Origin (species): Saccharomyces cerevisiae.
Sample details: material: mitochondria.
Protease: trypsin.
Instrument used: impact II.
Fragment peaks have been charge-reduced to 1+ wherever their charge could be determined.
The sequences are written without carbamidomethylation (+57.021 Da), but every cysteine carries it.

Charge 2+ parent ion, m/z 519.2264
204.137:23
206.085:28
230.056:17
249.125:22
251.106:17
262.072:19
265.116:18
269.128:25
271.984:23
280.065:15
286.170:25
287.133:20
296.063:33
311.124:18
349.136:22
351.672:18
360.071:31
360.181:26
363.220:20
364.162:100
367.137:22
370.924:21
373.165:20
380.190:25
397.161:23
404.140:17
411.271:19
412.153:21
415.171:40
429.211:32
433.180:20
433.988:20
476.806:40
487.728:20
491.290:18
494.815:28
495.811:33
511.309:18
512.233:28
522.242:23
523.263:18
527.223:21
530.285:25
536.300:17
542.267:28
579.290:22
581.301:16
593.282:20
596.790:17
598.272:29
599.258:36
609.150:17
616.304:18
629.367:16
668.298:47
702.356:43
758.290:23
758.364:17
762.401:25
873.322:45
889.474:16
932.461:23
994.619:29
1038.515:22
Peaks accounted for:
204.137 y2+ +GK
527.223 y4+ +CY
873.322 b7-H2O+
Sequences that fit: {"IYSM[Oxidation]CYGK": "85%"}
PTMs: oxidation on M4
Precursor error: +2.4 ppm
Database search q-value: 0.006
Taxon: Saccharomyces cerevisiae
Precursor neutral mass: 1036.438 Da
Order not shown by the fragments: I1-M4, C5-Y6, G7-K8